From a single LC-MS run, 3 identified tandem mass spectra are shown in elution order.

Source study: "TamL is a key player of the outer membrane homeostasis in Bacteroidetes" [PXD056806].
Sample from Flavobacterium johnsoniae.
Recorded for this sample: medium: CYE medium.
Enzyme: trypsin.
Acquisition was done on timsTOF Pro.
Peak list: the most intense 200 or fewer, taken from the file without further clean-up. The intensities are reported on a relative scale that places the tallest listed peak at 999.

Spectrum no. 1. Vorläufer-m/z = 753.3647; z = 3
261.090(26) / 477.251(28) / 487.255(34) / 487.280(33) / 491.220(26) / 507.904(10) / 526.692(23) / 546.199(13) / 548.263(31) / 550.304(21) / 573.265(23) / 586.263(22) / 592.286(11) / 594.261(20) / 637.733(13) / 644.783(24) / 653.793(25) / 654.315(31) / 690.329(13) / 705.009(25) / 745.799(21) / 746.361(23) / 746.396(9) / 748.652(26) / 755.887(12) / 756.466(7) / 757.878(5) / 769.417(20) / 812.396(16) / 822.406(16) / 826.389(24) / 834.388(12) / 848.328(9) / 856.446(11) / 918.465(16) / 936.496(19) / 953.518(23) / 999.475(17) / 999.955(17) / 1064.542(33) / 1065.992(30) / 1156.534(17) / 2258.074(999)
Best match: METTKPESWNTPSGPKPENK
Estimated confidence: strong
Calculated monoisotopic mass: 2257.0685 Da | Protein's organism: Flavobacterium johnsoniae | Residues the ladder does not order: M1-E2, T3-T11, G14-K16, P17-E18, N19-K20
Ions assigned: 261.09 is b(2) | 477.25 is y(9)^2 | 487.26 is y(4) | 573.27 is b(5)-18 | 594.26 is b(10)-17^2 | 644.78 is b(11)-17^2 | 769.42 is y(7) | 856.45 is y(8) | 936.50 is y(9)-17 | 953.52 is y(9) | 999.48 is b(18)^2 | 2258.07 is prec

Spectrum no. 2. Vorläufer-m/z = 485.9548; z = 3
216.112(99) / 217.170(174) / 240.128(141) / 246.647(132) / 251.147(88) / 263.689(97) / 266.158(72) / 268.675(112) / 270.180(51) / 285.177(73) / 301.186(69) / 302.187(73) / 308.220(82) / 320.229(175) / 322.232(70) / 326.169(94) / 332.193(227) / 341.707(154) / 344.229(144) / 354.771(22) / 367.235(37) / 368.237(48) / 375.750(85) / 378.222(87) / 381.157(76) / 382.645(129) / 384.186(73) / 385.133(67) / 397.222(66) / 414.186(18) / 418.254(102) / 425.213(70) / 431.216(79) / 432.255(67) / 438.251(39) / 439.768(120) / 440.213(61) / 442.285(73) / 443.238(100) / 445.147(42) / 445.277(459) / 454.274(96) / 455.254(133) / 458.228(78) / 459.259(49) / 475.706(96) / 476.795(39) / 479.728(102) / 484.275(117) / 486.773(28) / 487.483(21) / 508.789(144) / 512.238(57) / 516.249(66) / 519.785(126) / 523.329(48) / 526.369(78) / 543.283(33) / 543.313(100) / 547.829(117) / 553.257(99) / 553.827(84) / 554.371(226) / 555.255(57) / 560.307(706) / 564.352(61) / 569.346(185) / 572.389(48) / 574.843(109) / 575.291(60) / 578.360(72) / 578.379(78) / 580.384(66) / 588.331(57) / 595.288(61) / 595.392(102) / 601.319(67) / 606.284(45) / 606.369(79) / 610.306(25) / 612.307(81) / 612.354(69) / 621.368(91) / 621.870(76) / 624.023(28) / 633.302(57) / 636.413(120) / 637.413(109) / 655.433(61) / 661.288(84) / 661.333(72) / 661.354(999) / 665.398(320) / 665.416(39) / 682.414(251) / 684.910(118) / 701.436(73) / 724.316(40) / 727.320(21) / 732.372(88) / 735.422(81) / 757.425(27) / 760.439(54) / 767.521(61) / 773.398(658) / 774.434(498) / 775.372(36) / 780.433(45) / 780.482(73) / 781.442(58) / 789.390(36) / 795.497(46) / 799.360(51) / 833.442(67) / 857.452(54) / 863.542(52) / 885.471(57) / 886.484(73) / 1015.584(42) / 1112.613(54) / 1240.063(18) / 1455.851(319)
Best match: SKKPIQLTDIGQK
Estimated confidence: very strong
Calculated monoisotopic mass: 1454.8457 Da | Residues the ladder does not order: G11-K13
Ions assigned: 332.19 is y(3) | 344.23 is b(3) | 443.24 is y(8)-17^2 | 445.28 is y(4) | 458.23 is int QLTD | 526.37 is a(5) | 543.28 is y(5)-17 | 553.83 is b(10)-18^2 | 554.37 is b(5) | 560.31 is y(5) | 612.35 is y(11)-17^2 | 661.35 is y(6) | 665.40 is b(6)-17 | 682.41 is b(6) | 684.91 is y(12)^2 | 774.43 is y(7) | 795.50 is b(7) | 885.47 is y(8)-17 | 1015.58 is y(9) | 1112.61 is y(10) | 1455.85 is prec

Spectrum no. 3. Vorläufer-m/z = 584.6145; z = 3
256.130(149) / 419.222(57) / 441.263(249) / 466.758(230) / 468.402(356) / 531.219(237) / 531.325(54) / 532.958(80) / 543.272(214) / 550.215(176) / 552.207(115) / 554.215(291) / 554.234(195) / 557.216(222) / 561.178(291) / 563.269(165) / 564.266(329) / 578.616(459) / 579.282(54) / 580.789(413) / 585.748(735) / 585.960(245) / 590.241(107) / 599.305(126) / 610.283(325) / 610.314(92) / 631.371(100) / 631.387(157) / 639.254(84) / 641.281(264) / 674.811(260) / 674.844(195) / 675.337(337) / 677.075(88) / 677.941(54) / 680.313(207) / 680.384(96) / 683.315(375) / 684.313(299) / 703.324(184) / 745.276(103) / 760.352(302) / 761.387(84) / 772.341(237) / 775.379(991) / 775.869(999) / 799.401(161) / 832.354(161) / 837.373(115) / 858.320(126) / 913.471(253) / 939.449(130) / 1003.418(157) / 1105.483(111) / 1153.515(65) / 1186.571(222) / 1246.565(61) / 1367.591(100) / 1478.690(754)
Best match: TTAIDM(ox)GDHYLVNGTK
Estimated confidence: strong
Calculated monoisotopic mass: 1750.8196 Da | Residues the ladder does not order: D5-Y10, L11-V12, N13-K16
Ions assigned: 256.13 is b(3)-18 | 419.22 is y(4) | 543.27 is y(10)-18^2 | 578.62 is prec-18^3 | 631.37 is y(6) | 683.32 is y(12)^2 | 775.38 is y(14)^2 | 913.47 is y(8)-18 | 1478.69 is y(13)